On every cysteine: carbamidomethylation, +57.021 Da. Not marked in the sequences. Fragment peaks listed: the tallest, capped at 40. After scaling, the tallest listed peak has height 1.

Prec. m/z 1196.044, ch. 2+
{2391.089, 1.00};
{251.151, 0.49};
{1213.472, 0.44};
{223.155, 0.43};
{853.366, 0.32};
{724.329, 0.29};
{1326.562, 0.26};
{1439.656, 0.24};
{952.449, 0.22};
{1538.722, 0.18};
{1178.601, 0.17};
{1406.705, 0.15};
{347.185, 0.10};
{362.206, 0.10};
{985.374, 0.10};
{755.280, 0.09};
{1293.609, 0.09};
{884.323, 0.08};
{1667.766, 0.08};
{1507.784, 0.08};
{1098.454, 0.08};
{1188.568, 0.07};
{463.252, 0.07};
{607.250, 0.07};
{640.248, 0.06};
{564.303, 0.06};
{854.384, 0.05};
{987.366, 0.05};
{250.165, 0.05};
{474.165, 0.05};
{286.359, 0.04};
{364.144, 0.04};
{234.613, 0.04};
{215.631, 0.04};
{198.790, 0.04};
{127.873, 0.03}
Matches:
- HLNCDDETLDLLVECTTNTK | 99%
Modified residues: only the fixed ones; Formula: C97H159N27O39S2; Cleavages seen: 14 of 19; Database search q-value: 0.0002; Protein's organism: Trichoplusia ni
Matched peaks:
{2391.089, 1.00} [precursor];
{251.151, 0.49} [b2];
{1213.472, 0.44} [b10];
{223.155, 0.43} [a2];
{853.366, 0.32} [y7];
{724.329, 0.29} [y6];
{1326.562, 0.26} [b11];
{1439.656, 0.24} [b12];
{952.449, 0.22} [y8];
{1538.722, 0.18} [b13];
{1178.601, 0.17} [y10];
{1406.705, 0.15} [y12];
{347.185, 0.10} [b3-H2O];
{362.206, 0.10} [y3];
{985.374, 0.10} [b8];
{755.280, 0.09} [b6];
{1293.609, 0.09} [?];
{884.323, 0.08} [b7];
{1667.766, 0.08} [b14];
{1507.784, 0.08} [y13];
{1098.454, 0.08} [b9];
{1188.568, 0.07} [?];
{463.252, 0.07} [y4];
{607.250, 0.07} [b10 2+];
{640.248, 0.06} [b5];
{564.303, 0.06} [y5];
{854.384, 0.05} [?];
{987.366, 0.05} [?];
{250.165, 0.05} [?];
{474.165, 0.05} [?];
{286.359, 0.04} [?];
{364.144, 0.04} [?];
{234.613, 0.04} [?];
{215.631, 0.04} [?];
{198.790, 0.04} [?];
{127.873, 0.03} [?]

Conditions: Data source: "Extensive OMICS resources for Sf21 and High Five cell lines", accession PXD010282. Organisms in this study: Spodoptera frugiperda and Trichoplusia ni. Sample conditions: strain: High Five; material: cells; extract: tryptic peptides, high pH reversed-phase prefractionated; method: MaxQuant Andromeda peak list, HCD FTMS. enzyme=trypsin. Fragments with a clear isotope pattern were recalculated as singly charged ions.